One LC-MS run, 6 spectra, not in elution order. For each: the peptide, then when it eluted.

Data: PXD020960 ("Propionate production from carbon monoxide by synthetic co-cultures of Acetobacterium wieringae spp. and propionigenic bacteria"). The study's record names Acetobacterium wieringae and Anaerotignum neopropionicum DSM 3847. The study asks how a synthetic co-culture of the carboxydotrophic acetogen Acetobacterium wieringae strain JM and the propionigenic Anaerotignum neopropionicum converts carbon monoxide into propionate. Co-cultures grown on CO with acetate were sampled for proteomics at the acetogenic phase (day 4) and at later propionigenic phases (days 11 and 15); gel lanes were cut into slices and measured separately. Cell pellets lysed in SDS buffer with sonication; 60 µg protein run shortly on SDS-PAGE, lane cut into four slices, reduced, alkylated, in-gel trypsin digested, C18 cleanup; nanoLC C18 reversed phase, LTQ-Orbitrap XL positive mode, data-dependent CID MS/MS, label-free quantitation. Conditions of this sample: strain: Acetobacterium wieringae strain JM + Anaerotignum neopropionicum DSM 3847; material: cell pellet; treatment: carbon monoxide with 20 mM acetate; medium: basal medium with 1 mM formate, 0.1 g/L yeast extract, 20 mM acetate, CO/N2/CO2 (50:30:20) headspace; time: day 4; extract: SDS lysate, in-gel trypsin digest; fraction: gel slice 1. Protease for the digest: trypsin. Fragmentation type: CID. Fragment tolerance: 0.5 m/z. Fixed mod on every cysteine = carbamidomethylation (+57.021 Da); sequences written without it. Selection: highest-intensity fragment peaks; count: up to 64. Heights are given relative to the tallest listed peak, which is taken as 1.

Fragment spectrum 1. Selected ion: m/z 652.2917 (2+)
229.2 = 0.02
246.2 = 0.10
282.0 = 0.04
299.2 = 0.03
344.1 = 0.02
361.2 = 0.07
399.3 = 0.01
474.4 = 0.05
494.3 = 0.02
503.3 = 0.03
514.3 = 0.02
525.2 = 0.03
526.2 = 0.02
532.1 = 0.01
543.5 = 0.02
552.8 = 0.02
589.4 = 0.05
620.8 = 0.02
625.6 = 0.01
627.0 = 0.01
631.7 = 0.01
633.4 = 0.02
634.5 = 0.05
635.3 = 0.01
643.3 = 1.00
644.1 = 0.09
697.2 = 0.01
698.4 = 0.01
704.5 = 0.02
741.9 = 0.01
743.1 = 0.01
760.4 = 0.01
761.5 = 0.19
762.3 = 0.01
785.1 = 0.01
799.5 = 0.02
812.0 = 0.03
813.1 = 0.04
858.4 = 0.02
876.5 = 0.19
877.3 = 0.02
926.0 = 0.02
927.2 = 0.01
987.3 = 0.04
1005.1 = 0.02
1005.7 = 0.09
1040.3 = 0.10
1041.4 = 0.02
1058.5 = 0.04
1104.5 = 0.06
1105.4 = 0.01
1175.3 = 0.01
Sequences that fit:
#1 QAVEDGDDLDAR | 99%
Assigned peaks:
229.2 = 0.02 [?]
246.2 = 0.10 [y2]
282.0 = 0.04 [?]
299.2 = 0.03 [b3]
344.1 = 0.02 [?]
361.2 = 0.07 [y3]
399.3 = 0.01 [?]
474.4 = 0.05 [y4]
494.3 = 0.02 [?]
503.3 = 0.03 [y9++]
514.3 = 0.02 [?]
525.2 = 0.03 [b5-H2O]
526.2 = 0.02 [?]
532.1 = 0.01 [?]
543.5 = 0.02 [b5]
552.8 = 0.02 [?]
589.4 = 0.05 [y5]
620.8 = 0.02 [?]
625.6 = 0.01 [?]
627.0 = 0.01 [?]
631.7 = 0.01 [?]
633.4 = 0.02 [?]
634.5 = 0.05 [?]
635.3 = 0.01 [?]
643.3 = 1.00 [p-H2O++]
644.1 = 0.09 [?]
697.2 = 0.01 [?]
698.4 = 0.01 [?]
704.5 = 0.02 [?]
741.9 = 0.01 [?]
743.1 = 0.01 [?]
760.4 = 0.01 [?]
761.5 = 0.19 [y7]
762.3 = 0.01 [y7 isotope]
785.1 = 0.01 [?]
799.5 = 0.02 [?]
812.0 = 0.03 [?]
813.1 = 0.04 [?]
858.4 = 0.02 [y8-H2O]
876.5 = 0.19 [y8]
877.3 = 0.02 [?]
926.0 = 0.02 [?]
927.2 = 0.01 [?]
987.3 = 0.04 [?]
1005.1 = 0.02 [?]
1005.7 = 0.09 [y9]
1040.3 = 0.10 [?]
1041.4 = 0.02 [?]
1058.5 = 0.04 [b10]
1104.5 = 0.06 [y10]
1105.4 = 0.01 [y10 isotope]
1175.3 = 0.01 [?]
Retention time: 14.3 min

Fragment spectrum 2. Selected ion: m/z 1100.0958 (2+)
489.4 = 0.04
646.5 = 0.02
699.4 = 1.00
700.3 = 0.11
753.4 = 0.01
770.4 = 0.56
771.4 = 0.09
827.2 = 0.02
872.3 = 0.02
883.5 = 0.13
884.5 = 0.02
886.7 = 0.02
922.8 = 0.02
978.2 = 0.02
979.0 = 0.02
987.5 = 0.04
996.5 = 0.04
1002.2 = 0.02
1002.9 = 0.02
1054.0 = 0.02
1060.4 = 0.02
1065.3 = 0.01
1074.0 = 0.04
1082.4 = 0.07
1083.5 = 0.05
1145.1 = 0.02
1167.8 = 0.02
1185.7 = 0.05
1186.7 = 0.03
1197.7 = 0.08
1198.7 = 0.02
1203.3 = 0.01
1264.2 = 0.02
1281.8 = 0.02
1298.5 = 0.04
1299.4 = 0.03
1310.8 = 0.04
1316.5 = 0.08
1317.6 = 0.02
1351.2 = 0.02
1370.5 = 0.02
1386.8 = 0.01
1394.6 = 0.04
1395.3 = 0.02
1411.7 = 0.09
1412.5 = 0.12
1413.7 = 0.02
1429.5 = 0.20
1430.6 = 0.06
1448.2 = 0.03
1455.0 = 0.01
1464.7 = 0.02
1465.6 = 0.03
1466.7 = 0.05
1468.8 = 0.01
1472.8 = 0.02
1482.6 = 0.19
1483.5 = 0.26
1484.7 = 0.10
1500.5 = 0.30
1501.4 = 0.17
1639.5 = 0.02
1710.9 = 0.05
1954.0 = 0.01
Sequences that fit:
#1 IIEGFNNTLNSLLAPINEAR | 99%
Assigned peaks:
489.4 = 0.04 [y4]
646.5 = 0.02 [?]
699.4 = 1.00 [y6]
700.3 = 0.11 [y6 isotope]
753.4 = 0.01 [?]
770.4 = 0.56 [y7]
771.4 = 0.09 [?]
827.2 = 0.02 [?]
872.3 = 0.02 [?]
883.5 = 0.13 [y8]
884.5 = 0.02 [y8 isotope]
886.7 = 0.02 [?]
922.8 = 0.02 [?]
978.2 = 0.02 [?]
979.0 = 0.02 [?]
987.5 = 0.04 [?]
996.5 = 0.04 [y9]
1002.2 = 0.02 [?]
1002.9 = 0.02 [?]
1054.0 = 0.02 [?]
1060.4 = 0.02 [?]
1065.3 = 0.01 [?]
1074.0 = 0.04 [?]
1082.4 = 0.07 [?]
1083.5 = 0.05 [?]
1145.1 = 0.02 [?]
1167.8 = 0.02 [?]
1185.7 = 0.05 [b11-H2O]
1186.7 = 0.03 [?]
1197.7 = 0.08 [y11]
1198.7 = 0.02 [y11 isotope]
1203.3 = 0.01 [?]
1264.2 = 0.02 [?]
1281.8 = 0.02 [?]
1298.5 = 0.04 [b12-H2O]
1299.4 = 0.03 [b12-H2O isotope]
1310.8 = 0.04 [y12]
1316.5 = 0.08 [b12]
1317.6 = 0.02 [b12 isotope]
1351.2 = 0.02 [?]
1370.5 = 0.02 [?]
1386.8 = 0.01 [?]
1394.6 = 0.04 [y13-NH3]
1395.3 = 0.02 [?]
1411.7 = 0.09 [y13]
1412.5 = 0.12 [b13-NH3]
1413.7 = 0.02 [b13-NH3 isotope]
1429.5 = 0.20 [b13]
1430.6 = 0.06 [b13 isotope]
1448.2 = 0.03 [?]
1455.0 = 0.01 [?]
1464.7 = 0.02 [?]
1465.6 = 0.03 [?]
1466.7 = 0.05 [?]
1468.8 = 0.01 [?]
1472.8 = 0.02 [?]
1482.6 = 0.19 [b14-H2O]
1483.5 = 0.26 [b14-NH3]
1484.7 = 0.10 [b14-NH3 isotope]
1500.5 = 0.30 [b14]
1501.4 = 0.17 [b14 isotope]
1639.5 = 0.02 [?]
1710.9 = 0.05 [b16]
1954.0 = 0.01 [b18]
Retention time: 50.1 min

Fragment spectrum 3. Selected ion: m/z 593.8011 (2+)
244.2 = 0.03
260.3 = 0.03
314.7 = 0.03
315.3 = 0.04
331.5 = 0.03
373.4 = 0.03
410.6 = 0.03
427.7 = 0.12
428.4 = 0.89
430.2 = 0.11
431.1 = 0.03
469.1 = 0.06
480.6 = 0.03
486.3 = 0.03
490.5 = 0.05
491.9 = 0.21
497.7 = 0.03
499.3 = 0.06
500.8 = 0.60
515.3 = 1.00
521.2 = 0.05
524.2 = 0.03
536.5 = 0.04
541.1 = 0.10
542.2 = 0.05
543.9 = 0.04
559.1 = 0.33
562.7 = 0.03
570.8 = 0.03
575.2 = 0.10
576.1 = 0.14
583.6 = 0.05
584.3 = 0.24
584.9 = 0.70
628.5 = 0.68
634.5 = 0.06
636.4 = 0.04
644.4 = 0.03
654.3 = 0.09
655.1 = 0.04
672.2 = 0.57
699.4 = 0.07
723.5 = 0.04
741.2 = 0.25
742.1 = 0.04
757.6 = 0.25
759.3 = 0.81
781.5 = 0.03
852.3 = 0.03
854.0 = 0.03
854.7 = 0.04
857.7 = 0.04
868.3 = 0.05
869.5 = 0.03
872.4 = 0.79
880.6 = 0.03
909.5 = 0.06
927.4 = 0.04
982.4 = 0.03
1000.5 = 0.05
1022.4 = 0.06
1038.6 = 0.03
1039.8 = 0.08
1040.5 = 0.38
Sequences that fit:
#1 DAQDELSPALK | 99%
Assigned peaks:
244.2 = 0.03 [?]
260.3 = 0.03 [y2]
314.7 = 0.03 [?]
315.3 = 0.04 [?]
331.5 = 0.03 [?]
373.4 = 0.03 [?]
410.6 = 0.03 [?]
427.7 = 0.12 [y8-H2O++]
428.4 = 0.89 [y4]
430.2 = 0.11 [b4]
431.1 = 0.03 [b4 isotope]
469.1 = 0.06 [?]
480.6 = 0.03 [?]
486.3 = 0.03 [?]
490.5 = 0.05 [?]
491.9 = 0.21 [y9-H2O++]
497.7 = 0.03 [?]
499.3 = 0.06 [?]
500.8 = 0.60 [y9++]
515.3 = 1.00 [y5]
521.2 = 0.05 [?]
524.2 = 0.03 [?]
536.5 = 0.04 [?]
541.1 = 0.10 [b5-H2O]
542.2 = 0.05 [?]
543.9 = 0.04 [?]
559.1 = 0.33 [b5]
562.7 = 0.03 [?]
570.8 = 0.03 [?]
575.2 = 0.10 [?]
576.1 = 0.14 [?]
583.6 = 0.05 [?]
584.3 = 0.24 [?]
584.9 = 0.70 [p-H2O++]
628.5 = 0.68 [y6]
634.5 = 0.06 [?]
636.4 = 0.04 [?]
644.4 = 0.03 [?]
654.3 = 0.09 [b6-H2O]
655.1 = 0.04 [?]
672.2 = 0.57 [b6]
699.4 = 0.07 [?]
723.5 = 0.04 [?]
741.2 = 0.25 [b7-H2O]
742.1 = 0.04 [?]
757.6 = 0.25 [y7]
759.3 = 0.81 [b7]
781.5 = 0.03 [?]
852.3 = 0.03 [?]
854.0 = 0.03 [?]
854.7 = 0.04 [?]
857.7 = 0.04 [?]
868.3 = 0.05 [?]
869.5 = 0.03 [?]
872.4 = 0.79 [y8]
880.6 = 0.03 [?]
909.5 = 0.06 [b9-H2O]
927.4 = 0.04 [b9]
982.4 = 0.03 [y9-H2O]
1000.5 = 0.05 [y9]
1022.4 = 0.06 [b10-H2O]
1038.6 = 0.03 [?]
1039.8 = 0.08 [?]
1040.5 = 0.38 [b10]
Retention time: 21.2 min

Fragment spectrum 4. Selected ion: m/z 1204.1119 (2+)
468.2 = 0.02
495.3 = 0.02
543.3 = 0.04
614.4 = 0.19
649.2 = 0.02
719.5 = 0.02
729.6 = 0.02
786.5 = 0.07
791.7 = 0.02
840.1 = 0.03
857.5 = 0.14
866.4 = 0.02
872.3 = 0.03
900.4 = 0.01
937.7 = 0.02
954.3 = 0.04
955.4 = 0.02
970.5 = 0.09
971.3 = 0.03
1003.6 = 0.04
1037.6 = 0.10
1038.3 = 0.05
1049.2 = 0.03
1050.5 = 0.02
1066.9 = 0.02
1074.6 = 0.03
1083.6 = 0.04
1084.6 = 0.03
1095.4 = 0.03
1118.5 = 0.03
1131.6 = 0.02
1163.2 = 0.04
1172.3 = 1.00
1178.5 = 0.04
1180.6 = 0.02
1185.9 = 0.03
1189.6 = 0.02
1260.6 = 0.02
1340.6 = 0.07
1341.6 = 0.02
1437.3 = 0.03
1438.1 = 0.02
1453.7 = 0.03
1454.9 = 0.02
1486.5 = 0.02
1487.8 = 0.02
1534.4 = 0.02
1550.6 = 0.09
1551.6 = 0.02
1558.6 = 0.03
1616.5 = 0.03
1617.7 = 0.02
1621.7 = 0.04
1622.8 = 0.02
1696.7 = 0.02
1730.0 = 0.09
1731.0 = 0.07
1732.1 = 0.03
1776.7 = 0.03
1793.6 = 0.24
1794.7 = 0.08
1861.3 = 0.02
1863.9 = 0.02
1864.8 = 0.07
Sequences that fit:
#1 M[Oxidation]ADTIENYLKEIIAGDAPEAVK | 99%
Assigned peaks:
468.2 = 0.02 [?]
495.3 = 0.02 [?]
543.3 = 0.04 [y5]
614.4 = 0.19 [y6]
649.2 = 0.02 [?]
719.5 = 0.02 [?]
729.6 = 0.02 [?]
786.5 = 0.07 [y8]
791.7 = 0.02 [?]
840.1 = 0.03 [?]
857.5 = 0.14 [y9]
866.4 = 0.02 [?]
872.3 = 0.03 [?]
900.4 = 0.01 [?]
937.7 = 0.02 [?]
954.3 = 0.04 [b8]
955.4 = 0.02 [b8 isotope]
970.5 = 0.09 [y10]
971.3 = 0.03 [?]
1003.6 = 0.04 [?]
1037.6 = 0.10 [y19++]
1038.3 = 0.05 [?]
1049.2 = 0.03 [b9-H2O]
1050.5 = 0.02 [?]
1066.9 = 0.02 [?]
1074.6 = 0.03 [?]
1083.6 = 0.04 [y11]
1084.6 = 0.03 [y11 isotope]
1095.4 = 0.03 [?]
1118.5 = 0.03 [?]
1131.6 = 0.02 [?]
1163.2 = 0.04 [?]
1172.3 = 1.00 [?]
1178.5 = 0.04 [b10-NH3]
1180.6 = 0.02 [?]
1185.9 = 0.03 [?]
1189.6 = 0.02 [?]
1260.6 = 0.02 [?]
1340.6 = 0.07 [y13]
1341.6 = 0.02 [y13 isotope]
1437.3 = 0.03 [?]
1438.1 = 0.02 [?]
1453.7 = 0.03 [y14]
1454.9 = 0.02 [?]
1486.5 = 0.02 [?]
1487.8 = 0.02 [?]
1534.4 = 0.02 [?]
1550.6 = 0.09 [b13]
1551.6 = 0.02 [b13 isotope]
1558.6 = 0.03 [?]
1616.5 = 0.03 [?]
1617.7 = 0.02 [?]
1621.7 = 0.04 [b14]
1622.8 = 0.02 [b14 isotope]
1696.7 = 0.02 [?]
1730.0 = 0.09 [?]
1731.0 = 0.07 [?]
1732.1 = 0.03 [?]
1776.7 = 0.03 [b16-NH3]
1793.6 = 0.24 [b16]
1794.7 = 0.08 [b16 isotope]
1861.3 = 0.02 [?]
1863.9 = 0.02 [?]
1864.8 = 0.07 [b17]
Retention time: 51.4 min

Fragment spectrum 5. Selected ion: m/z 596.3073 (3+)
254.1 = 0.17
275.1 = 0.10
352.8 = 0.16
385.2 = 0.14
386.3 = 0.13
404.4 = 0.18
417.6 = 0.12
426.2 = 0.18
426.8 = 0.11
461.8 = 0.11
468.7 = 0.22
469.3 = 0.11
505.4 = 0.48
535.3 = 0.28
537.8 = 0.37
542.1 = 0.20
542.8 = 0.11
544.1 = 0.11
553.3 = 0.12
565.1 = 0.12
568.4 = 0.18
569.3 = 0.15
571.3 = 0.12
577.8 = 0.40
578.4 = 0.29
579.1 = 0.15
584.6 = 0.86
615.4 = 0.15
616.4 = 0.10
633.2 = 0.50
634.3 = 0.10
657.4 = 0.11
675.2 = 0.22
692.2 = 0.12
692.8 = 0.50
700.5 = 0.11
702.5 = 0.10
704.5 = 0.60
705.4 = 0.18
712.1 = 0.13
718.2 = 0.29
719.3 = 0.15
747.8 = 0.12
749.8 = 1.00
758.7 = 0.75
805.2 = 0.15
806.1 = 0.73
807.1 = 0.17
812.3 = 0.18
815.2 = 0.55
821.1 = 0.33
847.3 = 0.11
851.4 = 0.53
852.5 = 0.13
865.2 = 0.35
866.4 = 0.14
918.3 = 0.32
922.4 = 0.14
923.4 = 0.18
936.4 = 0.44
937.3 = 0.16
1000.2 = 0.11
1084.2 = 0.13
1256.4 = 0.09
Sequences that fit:
#1 ASIIDAFFAFAQTEQK | 99%
Assigned peaks:
254.1 = 0.17 [b3-H2O]
275.1 = 0.10 [y2]
352.8 = 0.16 [y6++]
385.2 = 0.14 [b4]
386.3 = 0.13 [?]
404.4 = 0.18 [y3]
417.6 = 0.12 [?]
426.2 = 0.18 [y7++]
426.8 = 0.11 [?]
461.8 = 0.11 [y8++]
468.7 = 0.22 [b9++]
469.3 = 0.11 [?]
505.4 = 0.48 [y4]
535.3 = 0.28 [y9++]
537.8 = 0.37 [?]
542.1 = 0.20 [b10++]
542.8 = 0.11 [?]
544.1 = 0.11 [?]
553.3 = 0.12 [b6-H2O]
565.1 = 0.12 [?]
568.4 = 0.18 [?]
569.3 = 0.15 [?]
571.3 = 0.12 [b6]
577.8 = 0.40 [b11++]
578.4 = 0.29 [?]
579.1 = 0.15 [?]
584.6 = 0.86 [?]
615.4 = 0.15 [?]
616.4 = 0.10 [?]
633.2 = 0.50 [y5]
634.3 = 0.10 [y5 isotope]
657.4 = 0.11 [?]
675.2 = 0.22 [?]
692.2 = 0.12 [b13++]
692.8 = 0.50 [?]
700.5 = 0.11 [?]
702.5 = 0.10 [?]
704.5 = 0.60 [y6]
705.4 = 0.18 [y6 isotope]
712.1 = 0.13 [?]
718.2 = 0.29 [b7]
719.3 = 0.15 [b7 isotope]
747.8 = 0.12 [b14-H2O++]
749.8 = 1.00 [?]
758.7 = 0.75 [y13++]
805.2 = 0.15 [?]
806.1 = 0.73 [?]
807.1 = 0.17 [?]
812.3 = 0.18 [?]
815.2 = 0.55 [y14++]
821.1 = 0.33 [b15++]
847.3 = 0.11 [?]
851.4 = 0.53 [y7]
852.5 = 0.13 [y7 isotope]
865.2 = 0.35 [b8]
866.4 = 0.14 [?]
918.3 = 0.32 [?]
922.4 = 0.14 [y8]
923.4 = 0.18 [?]
936.4 = 0.44 [b9]
937.3 = 0.16 [b9 isotope]
1000.2 = 0.11 [?]
1084.2 = 0.13 [?]
1256.4 = 0.09 [?]
Retention time: 57.3 min

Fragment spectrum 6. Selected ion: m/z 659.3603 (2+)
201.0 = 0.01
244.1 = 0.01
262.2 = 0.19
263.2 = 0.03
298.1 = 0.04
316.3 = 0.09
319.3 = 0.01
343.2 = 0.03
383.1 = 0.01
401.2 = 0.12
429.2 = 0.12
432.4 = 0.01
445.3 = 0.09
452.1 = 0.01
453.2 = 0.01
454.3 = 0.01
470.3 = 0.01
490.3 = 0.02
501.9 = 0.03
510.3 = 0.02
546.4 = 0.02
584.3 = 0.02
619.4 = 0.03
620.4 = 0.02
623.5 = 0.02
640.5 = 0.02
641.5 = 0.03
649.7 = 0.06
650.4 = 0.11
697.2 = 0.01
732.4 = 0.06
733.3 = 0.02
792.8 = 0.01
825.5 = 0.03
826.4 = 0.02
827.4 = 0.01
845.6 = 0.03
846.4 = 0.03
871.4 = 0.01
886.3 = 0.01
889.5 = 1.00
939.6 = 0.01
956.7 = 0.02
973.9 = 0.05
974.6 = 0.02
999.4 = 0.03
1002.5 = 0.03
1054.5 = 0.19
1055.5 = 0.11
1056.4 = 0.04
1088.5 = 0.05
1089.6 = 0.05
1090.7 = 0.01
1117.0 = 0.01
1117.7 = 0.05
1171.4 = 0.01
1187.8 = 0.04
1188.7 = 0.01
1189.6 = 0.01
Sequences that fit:
#1 VTDIPM[Oxidation]VNIATK | 99%
Assigned peaks:
201.0 = 0.01 [?]
244.1 = 0.01 [?]
262.2 = 0.19 [?]
263.2 = 0.03 [?]
298.1 = 0.04 [b3-H2O]
316.3 = 0.09 [b3]
319.3 = 0.01 [?]
343.2 = 0.03 [?]
383.1 = 0.01 [?]
401.2 = 0.12 [a4]
429.2 = 0.12 [b4]
432.4 = 0.01 [?]
445.3 = 0.09 [y8++]
452.1 = 0.01 [?]
453.2 = 0.01 [?]
454.3 = 0.01 [?]
470.3 = 0.01 [?]
490.3 = 0.02 [?]
501.9 = 0.03 [y9++]
510.3 = 0.02 [?]
546.4 = 0.02 [?]
584.3 = 0.02 [?]
619.4 = 0.03 [?]
620.4 = 0.02 [?]
623.5 = 0.02 [?]
640.5 = 0.02 [?]
641.5 = 0.03 [?]
649.7 = 0.06 [?]
650.4 = 0.11 [p-H2O++]
697.2 = 0.01 [?]
732.4 = 0.06 [?]
733.3 = 0.02 [?]
792.8 = 0.01 [?]
825.5 = 0.03 [?]
826.4 = 0.02 [?]
827.4 = 0.01 [?]
845.6 = 0.03 [?]
846.4 = 0.03 [?]
871.4 = 0.01 [?]
886.3 = 0.01 [?]
889.5 = 1.00 [y8]
939.6 = 0.01 [?]
956.7 = 0.02 [?]
973.9 = 0.05 [?]
974.6 = 0.02 [?]
999.4 = 0.03 [b9]
1002.5 = 0.03 [y9]
1054.5 = 0.19 [?]
1055.5 = 0.11 [?]
1056.4 = 0.04 [?]
1088.5 = 0.05 [?]
1089.6 = 0.05 [?]
1090.7 = 0.01 [?]
1117.0 = 0.01 [?]
1117.7 = 0.05 [y10]
1171.4 = 0.01 [?]
1187.8 = 0.04 [?]
1188.7 = 0.01 [?]
1189.6 = 0.01 [?]
Retention time: 25.4 min